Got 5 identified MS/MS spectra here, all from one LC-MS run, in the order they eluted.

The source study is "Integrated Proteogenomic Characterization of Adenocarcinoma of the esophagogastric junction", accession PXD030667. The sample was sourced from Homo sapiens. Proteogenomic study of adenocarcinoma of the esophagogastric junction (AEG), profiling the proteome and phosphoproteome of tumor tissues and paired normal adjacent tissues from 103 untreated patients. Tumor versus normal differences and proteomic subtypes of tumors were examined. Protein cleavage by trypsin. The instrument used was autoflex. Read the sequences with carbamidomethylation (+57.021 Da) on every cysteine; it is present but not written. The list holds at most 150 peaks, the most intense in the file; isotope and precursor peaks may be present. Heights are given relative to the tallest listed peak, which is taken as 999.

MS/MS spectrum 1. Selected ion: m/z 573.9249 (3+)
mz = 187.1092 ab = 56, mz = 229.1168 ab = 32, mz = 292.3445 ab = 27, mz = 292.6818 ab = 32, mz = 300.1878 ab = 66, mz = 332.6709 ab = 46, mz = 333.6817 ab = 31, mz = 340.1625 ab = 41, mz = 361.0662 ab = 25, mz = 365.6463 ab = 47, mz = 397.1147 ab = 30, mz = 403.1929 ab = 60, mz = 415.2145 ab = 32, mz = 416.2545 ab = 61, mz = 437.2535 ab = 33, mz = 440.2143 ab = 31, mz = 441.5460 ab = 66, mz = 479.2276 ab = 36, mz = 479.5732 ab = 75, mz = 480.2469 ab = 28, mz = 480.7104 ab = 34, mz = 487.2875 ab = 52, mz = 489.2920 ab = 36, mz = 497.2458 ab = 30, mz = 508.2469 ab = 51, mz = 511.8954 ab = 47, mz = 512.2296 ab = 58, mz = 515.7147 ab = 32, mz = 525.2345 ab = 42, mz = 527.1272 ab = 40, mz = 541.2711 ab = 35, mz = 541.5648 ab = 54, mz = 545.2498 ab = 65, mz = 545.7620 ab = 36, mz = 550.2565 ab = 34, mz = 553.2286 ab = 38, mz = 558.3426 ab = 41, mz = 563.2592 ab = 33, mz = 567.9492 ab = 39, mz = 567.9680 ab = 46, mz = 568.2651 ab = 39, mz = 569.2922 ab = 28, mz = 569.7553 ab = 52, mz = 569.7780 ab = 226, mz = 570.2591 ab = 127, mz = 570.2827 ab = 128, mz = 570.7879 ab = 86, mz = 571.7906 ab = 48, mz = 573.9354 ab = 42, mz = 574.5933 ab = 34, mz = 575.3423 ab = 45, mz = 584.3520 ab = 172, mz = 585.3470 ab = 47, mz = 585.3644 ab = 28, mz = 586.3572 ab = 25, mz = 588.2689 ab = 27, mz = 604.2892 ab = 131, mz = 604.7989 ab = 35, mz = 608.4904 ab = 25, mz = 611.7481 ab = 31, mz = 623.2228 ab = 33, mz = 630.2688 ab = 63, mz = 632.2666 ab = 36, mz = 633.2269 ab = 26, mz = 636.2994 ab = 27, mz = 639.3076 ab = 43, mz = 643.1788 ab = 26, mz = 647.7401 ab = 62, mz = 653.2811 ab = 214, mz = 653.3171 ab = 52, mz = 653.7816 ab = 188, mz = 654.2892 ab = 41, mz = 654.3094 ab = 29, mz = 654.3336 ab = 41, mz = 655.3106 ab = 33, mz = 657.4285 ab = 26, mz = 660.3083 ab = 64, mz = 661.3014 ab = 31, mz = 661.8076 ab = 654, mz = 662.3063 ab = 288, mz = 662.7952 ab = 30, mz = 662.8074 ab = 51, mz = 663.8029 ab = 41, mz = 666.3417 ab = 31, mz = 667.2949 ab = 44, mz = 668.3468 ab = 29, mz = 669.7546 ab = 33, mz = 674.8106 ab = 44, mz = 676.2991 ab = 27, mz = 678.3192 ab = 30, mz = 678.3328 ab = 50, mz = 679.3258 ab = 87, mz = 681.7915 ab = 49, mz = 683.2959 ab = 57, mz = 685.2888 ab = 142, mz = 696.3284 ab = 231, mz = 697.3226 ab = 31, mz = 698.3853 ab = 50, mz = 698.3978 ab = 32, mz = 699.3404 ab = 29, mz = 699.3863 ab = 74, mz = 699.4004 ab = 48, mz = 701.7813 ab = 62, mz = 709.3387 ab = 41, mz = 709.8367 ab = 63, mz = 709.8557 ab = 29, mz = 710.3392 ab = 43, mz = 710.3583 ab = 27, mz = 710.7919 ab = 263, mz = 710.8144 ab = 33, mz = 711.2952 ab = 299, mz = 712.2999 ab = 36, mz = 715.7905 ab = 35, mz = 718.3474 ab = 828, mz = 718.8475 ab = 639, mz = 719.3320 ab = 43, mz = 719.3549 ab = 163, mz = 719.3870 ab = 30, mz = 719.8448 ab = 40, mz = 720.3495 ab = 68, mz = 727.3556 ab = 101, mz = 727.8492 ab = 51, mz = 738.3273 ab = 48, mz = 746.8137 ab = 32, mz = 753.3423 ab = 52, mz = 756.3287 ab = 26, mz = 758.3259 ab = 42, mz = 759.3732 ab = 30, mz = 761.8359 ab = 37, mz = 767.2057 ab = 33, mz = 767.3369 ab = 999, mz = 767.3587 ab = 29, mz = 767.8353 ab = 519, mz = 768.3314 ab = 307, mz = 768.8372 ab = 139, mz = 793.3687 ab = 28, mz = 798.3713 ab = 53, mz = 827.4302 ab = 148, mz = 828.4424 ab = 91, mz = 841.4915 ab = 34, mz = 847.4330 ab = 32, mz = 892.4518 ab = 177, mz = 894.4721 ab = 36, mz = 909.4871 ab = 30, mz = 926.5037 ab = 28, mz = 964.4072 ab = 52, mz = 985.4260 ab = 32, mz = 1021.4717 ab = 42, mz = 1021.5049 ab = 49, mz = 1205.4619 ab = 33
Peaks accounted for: 187.11 -> b2, 229.12 -> internal LD, 300.19 -> b3, 415.21 -> b4, 511.90 -> y12+++, 512.23 -> y12+++ iso1, 541.27 -> parent-H3PO4+++, 553.23 -> y4-NH3, 569.78 -> y9++, 570.26 -> y4, 570.28 -> y9++ iso1, 570.79 -> y9++ iso2, 604.29 -> y10-H3PO4++, 653.28 -> y10++, 653.78 -> y10++ iso1, 654.29 -> y10++ iso2, 661.81 -> y11-H3PO4++, 662.31 -> y11-H3PO4++ iso1, 662.81 -> y11-H3PO4++ iso2, 685.29 -> y5, 701.78 -> y11-H2O++, 710.79 -> y11++, 711.30 -> y11++ iso1, 718.35 -> y12-H3PO4++, 718.85 -> y12-H3PO4++ iso1, 719.35 -> y12-H3PO4++ iso2, 758.33 -> y12-H2O++, 767.34 -> y12++, 767.84 -> y12++ iso1, 768.33 -> y12++ iso2, 768.84 -> y12++ iso3, 798.37 -> y6
Best hit: SVLDS[Phospho]PSRLDEEHR
Match confidence: 99%
Calculated mass: 1718.7625 Da; Bond coverage: 7 of 13; Order not fixed by the main ion series: S1-V2, P6-R8, E11-R14

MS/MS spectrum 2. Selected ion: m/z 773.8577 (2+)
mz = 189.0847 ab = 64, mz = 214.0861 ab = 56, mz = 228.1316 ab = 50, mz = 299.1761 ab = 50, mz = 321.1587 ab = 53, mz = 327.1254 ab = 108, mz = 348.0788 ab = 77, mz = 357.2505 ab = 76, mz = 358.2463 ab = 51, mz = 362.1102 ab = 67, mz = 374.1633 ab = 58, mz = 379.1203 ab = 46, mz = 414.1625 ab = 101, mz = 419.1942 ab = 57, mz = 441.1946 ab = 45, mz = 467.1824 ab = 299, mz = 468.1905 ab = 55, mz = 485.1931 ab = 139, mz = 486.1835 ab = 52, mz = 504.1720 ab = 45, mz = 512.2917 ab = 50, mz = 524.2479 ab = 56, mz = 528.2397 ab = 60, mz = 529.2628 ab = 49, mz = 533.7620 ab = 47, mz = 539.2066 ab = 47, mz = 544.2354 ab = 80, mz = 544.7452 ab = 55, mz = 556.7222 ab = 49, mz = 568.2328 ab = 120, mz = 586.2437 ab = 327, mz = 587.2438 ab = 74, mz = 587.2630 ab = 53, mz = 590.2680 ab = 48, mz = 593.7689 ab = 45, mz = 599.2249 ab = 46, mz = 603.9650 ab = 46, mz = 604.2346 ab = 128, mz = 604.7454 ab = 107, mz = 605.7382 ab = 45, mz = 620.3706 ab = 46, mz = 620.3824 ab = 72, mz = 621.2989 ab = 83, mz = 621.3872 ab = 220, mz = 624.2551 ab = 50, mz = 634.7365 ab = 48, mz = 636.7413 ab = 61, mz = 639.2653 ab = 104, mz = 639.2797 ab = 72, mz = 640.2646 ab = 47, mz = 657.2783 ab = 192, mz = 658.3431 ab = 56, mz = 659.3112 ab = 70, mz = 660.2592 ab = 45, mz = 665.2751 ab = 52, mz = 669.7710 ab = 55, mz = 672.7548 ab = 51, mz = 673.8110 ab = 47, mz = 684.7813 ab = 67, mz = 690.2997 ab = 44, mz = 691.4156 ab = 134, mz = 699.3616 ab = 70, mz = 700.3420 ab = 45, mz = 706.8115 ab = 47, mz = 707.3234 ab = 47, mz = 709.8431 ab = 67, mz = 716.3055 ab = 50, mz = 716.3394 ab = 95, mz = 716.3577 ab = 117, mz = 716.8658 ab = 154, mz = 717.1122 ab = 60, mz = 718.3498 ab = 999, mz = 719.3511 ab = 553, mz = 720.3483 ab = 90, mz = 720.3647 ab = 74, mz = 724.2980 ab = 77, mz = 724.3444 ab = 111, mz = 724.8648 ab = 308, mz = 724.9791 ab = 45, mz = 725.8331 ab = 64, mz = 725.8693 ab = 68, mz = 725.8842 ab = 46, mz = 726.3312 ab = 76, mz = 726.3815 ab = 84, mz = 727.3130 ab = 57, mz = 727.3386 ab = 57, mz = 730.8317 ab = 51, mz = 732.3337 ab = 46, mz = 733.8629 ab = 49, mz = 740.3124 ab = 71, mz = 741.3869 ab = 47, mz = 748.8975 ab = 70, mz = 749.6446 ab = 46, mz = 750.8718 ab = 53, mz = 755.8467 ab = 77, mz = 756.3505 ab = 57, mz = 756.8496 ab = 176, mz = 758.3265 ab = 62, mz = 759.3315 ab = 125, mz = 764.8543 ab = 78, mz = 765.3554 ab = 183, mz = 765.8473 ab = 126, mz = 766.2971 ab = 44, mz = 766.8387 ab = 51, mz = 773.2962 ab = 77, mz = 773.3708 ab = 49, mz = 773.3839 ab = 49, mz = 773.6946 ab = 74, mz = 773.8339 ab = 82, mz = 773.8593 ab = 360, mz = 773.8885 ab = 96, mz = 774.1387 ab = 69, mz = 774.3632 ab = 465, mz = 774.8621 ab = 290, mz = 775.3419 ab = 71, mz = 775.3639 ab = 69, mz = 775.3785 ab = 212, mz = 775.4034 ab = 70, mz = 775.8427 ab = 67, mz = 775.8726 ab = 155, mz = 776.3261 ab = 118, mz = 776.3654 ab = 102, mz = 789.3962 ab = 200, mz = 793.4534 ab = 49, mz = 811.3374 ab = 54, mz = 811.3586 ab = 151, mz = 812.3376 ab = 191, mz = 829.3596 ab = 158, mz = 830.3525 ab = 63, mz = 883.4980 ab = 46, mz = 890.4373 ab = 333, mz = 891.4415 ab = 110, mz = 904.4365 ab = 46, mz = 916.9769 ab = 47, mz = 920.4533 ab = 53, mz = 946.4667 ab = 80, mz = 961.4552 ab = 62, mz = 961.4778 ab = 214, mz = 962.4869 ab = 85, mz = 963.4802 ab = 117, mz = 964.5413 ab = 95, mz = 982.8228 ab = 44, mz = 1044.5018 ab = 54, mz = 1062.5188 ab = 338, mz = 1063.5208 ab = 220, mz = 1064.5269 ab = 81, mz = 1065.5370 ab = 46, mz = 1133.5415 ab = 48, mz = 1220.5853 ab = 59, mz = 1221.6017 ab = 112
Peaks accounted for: 327.13 -> b3, 357.25 -> y3, 362.11 -> internal PPS[Phospho], 374.16 -> internal NSAT, 414.16 -> b4, 467.18 -> b5-H2O, 468.19 -> b5-H2O iso1, 485.19 -> b5, 524.25 -> y4, 568.23 -> b6-H2O, 586.24 -> b6, 587.24 -> b6 iso1, 620.38 -> y6-H3PO4, 621.30 -> y5, 639.28 -> b7-H2O, 657.28 -> b7, 659.31 -> y13-NH3++, 691.42 -> y7-H3PO4, 700.34 -> y6-H2O, 716.34 -> y14++, 718.35 -> y6, 719.35 -> y6 iso1, 720.35 -> y6 iso2, 724.86 -> parent-H3PO4++, 740.31 -> b8-H2O, 758.33 -> b8, 764.85 -> parent-H2O++, 765.36 -> parent-NH3++, 773.86 -> parent++, 774.36 -> parent++ iso1, 774.86 -> parent++ iso2, 775.36 -> parent++ iso3, 789.40 -> y7, 811.36 -> b9-H2O, 812.34 -> b9-NH3, 829.36 -> b9, 890.44 -> y8, 891.44 -> y8 iso1, 961.48 -> y9, 962.49 -> y9 iso1, 964.54 -> y10-H3PO4, 1044.50 -> y10-H2O, 1062.52 -> y10, 1063.52 -> y10 iso1, 1064.53 -> y10 iso2, 1065.54 -> y10 iso3, 1133.54 -> y11, 1220.59 -> y12
Best hit: DPNSATATAPPS[Phospho]PLK
Match confidence: 99%
Calculated mass: 1545.7076 Da; Bond coverage: 11 of 14; Order not fixed by the main ion series: P2-N3, P13-K15

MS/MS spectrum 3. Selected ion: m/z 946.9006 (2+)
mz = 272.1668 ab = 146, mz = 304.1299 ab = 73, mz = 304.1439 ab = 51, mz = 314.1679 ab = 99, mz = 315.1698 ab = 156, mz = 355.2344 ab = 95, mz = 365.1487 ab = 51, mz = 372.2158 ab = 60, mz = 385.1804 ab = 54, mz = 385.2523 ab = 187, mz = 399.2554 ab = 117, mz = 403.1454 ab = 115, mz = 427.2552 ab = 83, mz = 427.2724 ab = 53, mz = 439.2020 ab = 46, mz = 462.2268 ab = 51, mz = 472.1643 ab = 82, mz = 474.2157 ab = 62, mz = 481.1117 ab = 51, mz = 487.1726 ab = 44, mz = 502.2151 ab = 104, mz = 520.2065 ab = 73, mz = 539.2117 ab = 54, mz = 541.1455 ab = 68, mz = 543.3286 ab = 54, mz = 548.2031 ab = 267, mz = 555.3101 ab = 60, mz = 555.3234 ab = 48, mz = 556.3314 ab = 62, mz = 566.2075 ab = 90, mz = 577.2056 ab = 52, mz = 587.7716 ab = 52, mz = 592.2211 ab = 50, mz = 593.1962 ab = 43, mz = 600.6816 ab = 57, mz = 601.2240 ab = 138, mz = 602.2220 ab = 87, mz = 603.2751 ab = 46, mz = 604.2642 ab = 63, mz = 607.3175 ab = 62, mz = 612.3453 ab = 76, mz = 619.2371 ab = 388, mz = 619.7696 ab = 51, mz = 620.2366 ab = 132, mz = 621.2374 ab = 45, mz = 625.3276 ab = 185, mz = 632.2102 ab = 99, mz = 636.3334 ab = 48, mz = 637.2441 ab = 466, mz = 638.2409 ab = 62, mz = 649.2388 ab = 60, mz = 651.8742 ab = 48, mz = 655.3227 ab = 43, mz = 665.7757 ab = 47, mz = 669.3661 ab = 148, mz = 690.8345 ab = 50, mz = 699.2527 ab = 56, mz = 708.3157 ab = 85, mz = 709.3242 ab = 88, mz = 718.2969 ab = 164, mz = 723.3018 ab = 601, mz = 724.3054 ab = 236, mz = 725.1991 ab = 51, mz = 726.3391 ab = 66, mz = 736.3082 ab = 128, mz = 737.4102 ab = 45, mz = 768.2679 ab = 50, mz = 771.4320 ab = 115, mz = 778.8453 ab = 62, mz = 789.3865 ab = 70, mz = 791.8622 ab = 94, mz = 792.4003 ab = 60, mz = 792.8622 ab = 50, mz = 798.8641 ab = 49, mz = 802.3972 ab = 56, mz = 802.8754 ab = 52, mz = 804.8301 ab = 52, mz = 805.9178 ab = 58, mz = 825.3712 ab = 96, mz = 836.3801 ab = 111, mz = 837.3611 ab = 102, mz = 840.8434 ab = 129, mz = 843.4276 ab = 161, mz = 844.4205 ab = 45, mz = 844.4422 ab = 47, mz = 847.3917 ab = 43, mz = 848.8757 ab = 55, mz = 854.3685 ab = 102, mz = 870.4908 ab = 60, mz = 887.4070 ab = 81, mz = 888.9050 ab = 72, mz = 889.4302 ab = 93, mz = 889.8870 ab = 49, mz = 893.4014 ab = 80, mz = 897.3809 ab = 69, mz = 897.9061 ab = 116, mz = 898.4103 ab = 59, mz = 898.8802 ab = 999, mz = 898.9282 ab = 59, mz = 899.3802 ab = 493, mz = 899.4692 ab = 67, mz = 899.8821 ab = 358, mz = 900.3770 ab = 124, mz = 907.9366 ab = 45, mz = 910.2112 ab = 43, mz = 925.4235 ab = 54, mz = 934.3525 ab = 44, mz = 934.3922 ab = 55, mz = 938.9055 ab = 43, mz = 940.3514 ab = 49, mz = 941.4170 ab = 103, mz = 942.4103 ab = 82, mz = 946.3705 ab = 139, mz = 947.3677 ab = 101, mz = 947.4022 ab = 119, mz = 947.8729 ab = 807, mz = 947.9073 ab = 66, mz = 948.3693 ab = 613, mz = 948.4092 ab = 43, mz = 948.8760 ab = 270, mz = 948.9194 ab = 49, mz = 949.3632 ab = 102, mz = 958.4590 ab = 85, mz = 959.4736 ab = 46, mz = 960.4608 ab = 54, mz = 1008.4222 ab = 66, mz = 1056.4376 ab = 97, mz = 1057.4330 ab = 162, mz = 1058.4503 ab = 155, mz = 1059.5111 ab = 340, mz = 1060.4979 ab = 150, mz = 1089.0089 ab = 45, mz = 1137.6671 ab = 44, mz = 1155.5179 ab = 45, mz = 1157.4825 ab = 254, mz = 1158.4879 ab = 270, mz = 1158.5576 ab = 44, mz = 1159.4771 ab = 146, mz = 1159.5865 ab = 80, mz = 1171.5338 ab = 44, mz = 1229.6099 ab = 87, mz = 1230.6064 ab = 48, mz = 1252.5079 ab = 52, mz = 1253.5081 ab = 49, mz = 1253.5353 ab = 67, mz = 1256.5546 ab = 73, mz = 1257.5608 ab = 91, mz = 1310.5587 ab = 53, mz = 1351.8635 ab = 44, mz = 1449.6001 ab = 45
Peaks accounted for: 272.17 -> y2, 304.13 -> b3-H2O, 385.25 -> y3, 403.15 -> internal SEDA, 520.21 -> y10-NH3++, 543.33 -> y5, 548.20 -> b5-H2O, 566.21 -> b5, 612.35 -> y6-H3PO4, 619.24 -> b6-H2O, 619.77 -> y12-H2O++, 620.24 -> b6-H2O iso1, 621.24 -> b6-H2O iso2, 637.24 -> b6, 669.37 -> y7-H3PO4, 708.32 -> a7, 718.30 -> b7-H2O, 736.31 -> b7, 836.38 -> y8-H2O, 837.36 -> b8, 843.43 -> y9-H3PO4, 854.37 -> y8, 897.91 -> parent-H3PO4++, 898.41 -> parent-H3PO4++ iso1, 934.39 -> b9-H2O, 941.42 -> y9, 958.46 -> y10-H3PO4, 1056.44 -> y10, 1059.51 -> y11-H3PO4, 1157.48 -> y11, 1158.49 -> y11 iso1, 1158.56 -> y12-H3PO4, 1229.61 -> y13-H3PO4, 1230.61 -> y13-H3PO4 iso1, 1252.51 -> b13-H3PO4, 1253.51 -> b13-H3PO4 iso1, 1256.55 -> y12, 1257.56 -> y12 iso1, 1310.56 -> y13-NH3
Best hit: SFSEDAVTDSSGS[Phospho]GTLPR
Match confidence: 85%
Alternatives: SFSEDAVTDSSGSGT[Phospho]LPR, probability 5%
Too few site-determining ions to place the modification firmly.
Calculated mass: 1891.7837 Da; Bond coverage: 9 of 17; Order not fixed by the main ion series: S1-D5, S11-S13, G14-T15, P17-R18

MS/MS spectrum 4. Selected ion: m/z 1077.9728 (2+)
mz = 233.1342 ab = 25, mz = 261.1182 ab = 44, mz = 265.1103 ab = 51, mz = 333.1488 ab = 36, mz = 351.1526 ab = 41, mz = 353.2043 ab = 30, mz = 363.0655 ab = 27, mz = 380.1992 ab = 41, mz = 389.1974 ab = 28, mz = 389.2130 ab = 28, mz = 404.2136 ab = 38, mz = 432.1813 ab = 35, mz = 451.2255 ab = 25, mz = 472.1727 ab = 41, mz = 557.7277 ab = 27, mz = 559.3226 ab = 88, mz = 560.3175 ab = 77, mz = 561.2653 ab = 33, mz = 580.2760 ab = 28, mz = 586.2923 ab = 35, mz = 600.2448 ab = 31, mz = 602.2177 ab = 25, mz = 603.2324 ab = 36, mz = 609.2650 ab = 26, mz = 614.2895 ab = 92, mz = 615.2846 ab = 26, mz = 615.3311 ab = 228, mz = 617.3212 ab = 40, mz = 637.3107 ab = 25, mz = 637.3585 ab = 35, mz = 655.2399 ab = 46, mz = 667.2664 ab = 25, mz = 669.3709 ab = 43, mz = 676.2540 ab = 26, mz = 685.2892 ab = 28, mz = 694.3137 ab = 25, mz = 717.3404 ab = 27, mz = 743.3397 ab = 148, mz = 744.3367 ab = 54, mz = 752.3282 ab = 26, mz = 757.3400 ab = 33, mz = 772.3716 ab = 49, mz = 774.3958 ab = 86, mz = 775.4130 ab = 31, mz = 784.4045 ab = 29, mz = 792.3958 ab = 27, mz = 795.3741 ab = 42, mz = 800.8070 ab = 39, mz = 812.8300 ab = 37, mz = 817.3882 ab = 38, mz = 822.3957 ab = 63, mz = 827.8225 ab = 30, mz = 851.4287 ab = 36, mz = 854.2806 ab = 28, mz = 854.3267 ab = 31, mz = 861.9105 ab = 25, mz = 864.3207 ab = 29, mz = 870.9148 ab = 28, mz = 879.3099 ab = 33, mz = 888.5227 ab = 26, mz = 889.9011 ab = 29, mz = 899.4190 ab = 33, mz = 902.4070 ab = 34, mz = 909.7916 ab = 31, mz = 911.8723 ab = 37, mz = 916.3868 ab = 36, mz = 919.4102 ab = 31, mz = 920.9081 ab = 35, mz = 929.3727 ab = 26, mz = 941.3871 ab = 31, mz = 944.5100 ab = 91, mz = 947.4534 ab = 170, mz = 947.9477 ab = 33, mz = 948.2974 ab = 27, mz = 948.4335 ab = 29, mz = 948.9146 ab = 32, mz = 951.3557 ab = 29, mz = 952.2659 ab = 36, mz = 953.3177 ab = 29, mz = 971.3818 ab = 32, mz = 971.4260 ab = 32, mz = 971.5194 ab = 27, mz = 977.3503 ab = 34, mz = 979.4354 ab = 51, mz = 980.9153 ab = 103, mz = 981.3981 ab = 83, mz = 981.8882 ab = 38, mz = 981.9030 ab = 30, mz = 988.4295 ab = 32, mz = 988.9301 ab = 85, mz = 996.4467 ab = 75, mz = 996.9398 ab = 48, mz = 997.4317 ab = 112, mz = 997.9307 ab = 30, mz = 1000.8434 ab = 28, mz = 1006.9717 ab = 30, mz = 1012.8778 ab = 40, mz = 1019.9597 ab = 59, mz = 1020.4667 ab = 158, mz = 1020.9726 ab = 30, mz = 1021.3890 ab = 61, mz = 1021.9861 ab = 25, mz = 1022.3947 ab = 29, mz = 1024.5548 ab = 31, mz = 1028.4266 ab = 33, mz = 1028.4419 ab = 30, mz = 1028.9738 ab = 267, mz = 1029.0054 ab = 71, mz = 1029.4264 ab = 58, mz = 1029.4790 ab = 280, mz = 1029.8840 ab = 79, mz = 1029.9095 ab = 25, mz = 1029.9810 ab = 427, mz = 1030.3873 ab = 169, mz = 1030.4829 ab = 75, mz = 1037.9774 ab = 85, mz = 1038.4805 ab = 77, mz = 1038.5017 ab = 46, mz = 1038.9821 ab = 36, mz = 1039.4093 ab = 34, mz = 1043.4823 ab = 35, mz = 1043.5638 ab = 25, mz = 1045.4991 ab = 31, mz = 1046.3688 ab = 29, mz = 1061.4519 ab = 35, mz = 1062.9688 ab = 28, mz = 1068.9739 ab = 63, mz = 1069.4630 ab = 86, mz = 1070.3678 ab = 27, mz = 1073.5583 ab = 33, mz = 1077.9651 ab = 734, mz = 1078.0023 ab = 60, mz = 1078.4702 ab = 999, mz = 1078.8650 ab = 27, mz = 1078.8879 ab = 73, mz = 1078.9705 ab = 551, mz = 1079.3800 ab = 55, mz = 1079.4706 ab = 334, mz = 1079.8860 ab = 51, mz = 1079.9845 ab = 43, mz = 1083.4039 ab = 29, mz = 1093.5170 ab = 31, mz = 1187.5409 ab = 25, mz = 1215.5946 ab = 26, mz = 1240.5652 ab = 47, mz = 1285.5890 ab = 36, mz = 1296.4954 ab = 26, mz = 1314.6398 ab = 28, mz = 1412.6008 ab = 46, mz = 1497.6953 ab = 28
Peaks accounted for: 261.12 -> b2, 389.21 -> y3, 451.23 -> internal PGPQA, 559.32 -> y5, 580.28 -> internal PGPQAE, 614.29 -> b6, 669.37 -> y6-H2O, 743.34 -> b7, 744.34 -> b7 iso1, 774.40 -> y7, 919.41 -> y17++, 944.51 -> y9, 947.45 -> y19-H3PO4++, 947.95 -> y19-H3PO4++ iso1, 996.45 -> y19++, 996.94 -> y19++ iso1, 1028.97 -> parent-H3PO4++, 1029.48 -> parent-H3PO4++ iso1, 1029.98 -> parent-H3PO4++ iso2, 1030.48 -> parent-H3PO4++ iso3, 1068.97 -> parent-H2O++, 1073.56 -> y10, 1077.97 -> parent++, 1078.47 -> parent++ iso1, 1078.97 -> parent++ iso2, 1079.47 -> parent++ iso3, 1240.57 -> y11, 1314.64 -> y13-H3PO4, 1412.60 -> y13
Best hit: YPGPQAEGDS[Phospho]EGLSQGLVDR
Match confidence: 99%
Calculated mass: 2153.9267 Da; Bond coverage: 11 of 19; Order not fixed by the main ion series: P4-A6, G8-D9, G12-L13, S14-Q15, G16-L17, V18-R20

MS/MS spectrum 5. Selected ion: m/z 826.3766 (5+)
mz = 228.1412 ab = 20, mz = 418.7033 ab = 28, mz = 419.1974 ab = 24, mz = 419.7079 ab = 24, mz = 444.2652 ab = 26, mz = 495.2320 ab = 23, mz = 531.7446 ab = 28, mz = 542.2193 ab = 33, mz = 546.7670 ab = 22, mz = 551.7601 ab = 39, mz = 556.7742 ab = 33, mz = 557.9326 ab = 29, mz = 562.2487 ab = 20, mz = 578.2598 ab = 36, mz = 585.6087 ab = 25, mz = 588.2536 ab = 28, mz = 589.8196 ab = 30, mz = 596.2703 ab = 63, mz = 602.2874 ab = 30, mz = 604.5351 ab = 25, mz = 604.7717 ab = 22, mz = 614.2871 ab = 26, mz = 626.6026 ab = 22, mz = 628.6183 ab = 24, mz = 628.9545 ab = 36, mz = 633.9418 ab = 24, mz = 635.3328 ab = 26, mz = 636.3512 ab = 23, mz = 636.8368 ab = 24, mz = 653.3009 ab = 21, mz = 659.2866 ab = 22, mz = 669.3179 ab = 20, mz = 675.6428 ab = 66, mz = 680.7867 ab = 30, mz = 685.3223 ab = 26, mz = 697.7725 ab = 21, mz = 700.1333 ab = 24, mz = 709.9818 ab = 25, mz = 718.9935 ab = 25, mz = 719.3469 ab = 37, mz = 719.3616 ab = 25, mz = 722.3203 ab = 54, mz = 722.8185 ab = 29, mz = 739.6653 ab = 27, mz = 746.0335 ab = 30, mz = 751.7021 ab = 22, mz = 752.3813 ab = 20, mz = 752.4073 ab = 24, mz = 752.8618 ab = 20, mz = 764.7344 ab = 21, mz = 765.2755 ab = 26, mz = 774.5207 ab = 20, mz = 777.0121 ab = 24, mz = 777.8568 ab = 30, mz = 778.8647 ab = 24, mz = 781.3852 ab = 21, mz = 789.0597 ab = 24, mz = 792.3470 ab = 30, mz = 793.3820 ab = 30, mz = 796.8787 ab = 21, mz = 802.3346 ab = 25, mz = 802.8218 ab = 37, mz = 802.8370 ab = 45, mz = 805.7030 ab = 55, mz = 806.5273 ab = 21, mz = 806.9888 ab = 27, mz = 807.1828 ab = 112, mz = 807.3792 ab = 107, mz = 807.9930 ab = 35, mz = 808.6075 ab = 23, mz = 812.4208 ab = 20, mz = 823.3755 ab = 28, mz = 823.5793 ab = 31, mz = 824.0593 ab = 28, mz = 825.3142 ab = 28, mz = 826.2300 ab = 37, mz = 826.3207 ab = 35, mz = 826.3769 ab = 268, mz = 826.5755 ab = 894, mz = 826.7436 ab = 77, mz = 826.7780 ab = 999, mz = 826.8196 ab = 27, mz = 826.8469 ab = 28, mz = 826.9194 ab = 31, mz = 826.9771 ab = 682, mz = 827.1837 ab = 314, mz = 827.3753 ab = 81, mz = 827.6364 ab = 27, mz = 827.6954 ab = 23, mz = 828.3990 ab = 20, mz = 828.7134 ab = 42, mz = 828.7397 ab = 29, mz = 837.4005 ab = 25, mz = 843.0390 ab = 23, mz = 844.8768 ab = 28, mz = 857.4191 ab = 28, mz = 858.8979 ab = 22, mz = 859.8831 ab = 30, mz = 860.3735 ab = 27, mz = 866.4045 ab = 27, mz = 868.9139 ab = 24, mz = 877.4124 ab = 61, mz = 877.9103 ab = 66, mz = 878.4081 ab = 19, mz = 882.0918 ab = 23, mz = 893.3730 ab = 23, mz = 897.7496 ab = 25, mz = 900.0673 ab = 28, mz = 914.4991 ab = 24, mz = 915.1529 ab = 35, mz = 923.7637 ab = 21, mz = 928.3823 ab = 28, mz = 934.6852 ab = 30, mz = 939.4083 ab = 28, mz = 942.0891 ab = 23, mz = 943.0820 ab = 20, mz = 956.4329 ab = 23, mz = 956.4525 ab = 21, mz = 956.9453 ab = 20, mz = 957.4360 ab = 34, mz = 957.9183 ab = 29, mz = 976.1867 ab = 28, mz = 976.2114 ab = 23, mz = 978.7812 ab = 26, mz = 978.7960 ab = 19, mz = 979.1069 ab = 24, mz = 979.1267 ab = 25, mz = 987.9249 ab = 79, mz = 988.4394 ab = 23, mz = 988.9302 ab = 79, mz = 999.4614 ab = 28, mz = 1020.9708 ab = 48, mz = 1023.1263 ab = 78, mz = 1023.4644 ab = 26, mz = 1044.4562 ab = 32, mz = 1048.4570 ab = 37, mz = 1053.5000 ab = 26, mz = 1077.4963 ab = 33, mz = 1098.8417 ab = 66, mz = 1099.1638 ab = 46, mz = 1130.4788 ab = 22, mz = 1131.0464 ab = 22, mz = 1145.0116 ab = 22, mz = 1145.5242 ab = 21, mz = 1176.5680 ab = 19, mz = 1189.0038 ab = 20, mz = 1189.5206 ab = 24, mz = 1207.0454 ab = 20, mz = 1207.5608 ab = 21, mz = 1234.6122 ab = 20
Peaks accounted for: 228.14 -> b2, 418.70 -> y8++, 531.74 -> y10++, 596.27 -> y11++, 602.29 -> y6, 614.29 -> y18+++, 653.30 -> y13++, 719.36 -> b8-H2O, 722.32 -> y7-NH3, 739.67 -> b19+++, 751.70 -> y22+++, 792.35 -> b21+++, 826.38 -> parent^5, 826.58 -> parent^5 iso1, 826.78 -> parent^5 iso2, 866.40 -> b9, 868.91 -> y17-NH3++, 877.41 -> y17++, 877.91 -> y17++ iso1, 878.41 -> y17++ iso2, 923.76 -> y26+++, 956.43 -> y19++, 987.92 -> b17++, 1020.97 -> y20++, 1044.46 -> b18++, 1077.50 -> y21++, 1207.05 -> y23++
Best hit: RASGPPGNEHLY[Phospho]ENLCVLEASPTLHGGEPEPHEGPGSR
Match confidence: 85%
Alternatives: something else, probability 15%
Calculated mass: 4126.8593 Da; Bond coverage: 15 of 37; Order not fixed by the main ion series: R1-A2, S3-E9, H10-Y12, E13-L15, P22-H25, P29-E30, P31-H32, E33-R38